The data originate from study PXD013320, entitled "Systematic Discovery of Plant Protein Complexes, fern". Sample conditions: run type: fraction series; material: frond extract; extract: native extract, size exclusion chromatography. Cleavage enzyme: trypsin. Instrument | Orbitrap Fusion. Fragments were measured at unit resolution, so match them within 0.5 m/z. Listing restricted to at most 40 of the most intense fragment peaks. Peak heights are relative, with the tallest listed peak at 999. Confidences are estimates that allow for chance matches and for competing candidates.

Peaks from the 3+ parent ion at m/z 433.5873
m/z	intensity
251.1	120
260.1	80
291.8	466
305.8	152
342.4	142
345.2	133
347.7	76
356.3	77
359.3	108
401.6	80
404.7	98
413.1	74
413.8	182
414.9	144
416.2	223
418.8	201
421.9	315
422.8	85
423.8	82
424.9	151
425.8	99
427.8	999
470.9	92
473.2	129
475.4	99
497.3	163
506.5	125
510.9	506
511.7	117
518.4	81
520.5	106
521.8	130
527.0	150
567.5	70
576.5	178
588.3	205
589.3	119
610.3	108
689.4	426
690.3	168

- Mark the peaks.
  y2+ +LK 260.1; y3+ +V 359.3; y4+ +N 473.2; y5+ +D 588.3; y6+ +T 689.4; y6++ 345.2; y7++ +L 401.6; y9++ +HL 527.0; y10++ +V 576.5; b4+ 497.3; b5+ +L 610.3; b5++ 305.8; b7++ +TD 413.8; b8++ +N 470.9; b9++ +V 520.5; y10-H2O++ 567.5; precursor-H2O+++ 427.8; y6+ 13C 690.3

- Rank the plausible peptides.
  FVHLLTDNVLK (confidence 99%)